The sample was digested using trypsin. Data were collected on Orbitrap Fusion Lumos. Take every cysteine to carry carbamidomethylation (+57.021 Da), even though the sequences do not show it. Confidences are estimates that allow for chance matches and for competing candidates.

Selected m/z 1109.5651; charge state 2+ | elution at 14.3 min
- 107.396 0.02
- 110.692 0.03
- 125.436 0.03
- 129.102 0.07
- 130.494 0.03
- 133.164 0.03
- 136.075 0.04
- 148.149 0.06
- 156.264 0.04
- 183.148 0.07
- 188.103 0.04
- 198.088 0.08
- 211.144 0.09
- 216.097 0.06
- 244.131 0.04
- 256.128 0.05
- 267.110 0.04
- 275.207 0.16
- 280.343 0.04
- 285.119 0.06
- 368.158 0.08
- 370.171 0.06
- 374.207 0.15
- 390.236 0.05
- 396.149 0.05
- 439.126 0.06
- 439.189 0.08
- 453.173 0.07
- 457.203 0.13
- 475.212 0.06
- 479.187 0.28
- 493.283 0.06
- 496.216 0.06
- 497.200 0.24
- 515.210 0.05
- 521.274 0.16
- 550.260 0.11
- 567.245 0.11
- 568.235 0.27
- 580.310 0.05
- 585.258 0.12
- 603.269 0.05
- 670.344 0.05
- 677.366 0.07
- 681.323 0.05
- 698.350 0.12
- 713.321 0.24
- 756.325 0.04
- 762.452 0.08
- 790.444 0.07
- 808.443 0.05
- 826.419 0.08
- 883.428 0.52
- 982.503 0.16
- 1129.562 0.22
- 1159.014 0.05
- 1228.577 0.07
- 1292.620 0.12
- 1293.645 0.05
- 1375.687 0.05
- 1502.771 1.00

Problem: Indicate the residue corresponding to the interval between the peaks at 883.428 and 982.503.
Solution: Between the peaks lies a gap of 99.075, matching valine (V), for which the residue mass is 99.068.

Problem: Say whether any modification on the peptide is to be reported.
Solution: None.

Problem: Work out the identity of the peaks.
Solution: [(275.207, "y2"), (390.236, "y3"), (550.260, "y4"), (713.321, "y5"), (826.419, "y6"), (883.428, "y7"), (982.503, "y8"), (1129.562, "y9"), (1292.620, "y10"), (1502.771, "y12"), (808.443, "y13++"), (216.097, "b2"), (603.269, "b7"), (129.102, "y1-H2O"), (198.088, "b2-H2O"), (515.210, "b6-NH3"), (585.258, "b7-H2O"), (698.350, "b8-H2O"), (1375.687, "b14-NH3"), (188.103, "a2"), (183.148, "int. LP-CO"), (211.144, "int. LP"), (374.207, "int. PLY"), (439.126, "int. YCD"), (521.274, "int. PLYF"), (677.366, "int. PLYFVG"), (136.075, "Y immonium")]

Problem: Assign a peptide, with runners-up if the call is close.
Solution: QSGGTTALPLYFVGLYCDKK, very strong, 99%

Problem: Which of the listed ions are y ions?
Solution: y2, y3, y4, y5, y6, y7, y8, y9, y10, y12 and y13.

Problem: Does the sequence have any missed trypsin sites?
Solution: Yes: after K19 (1 in all).

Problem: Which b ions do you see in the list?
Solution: b2 and b7.

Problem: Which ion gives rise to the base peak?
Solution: m/z 1502.771 is assigned as y12, that is, the last 12 residues (PLYFVGLYCDKK), charge 1+.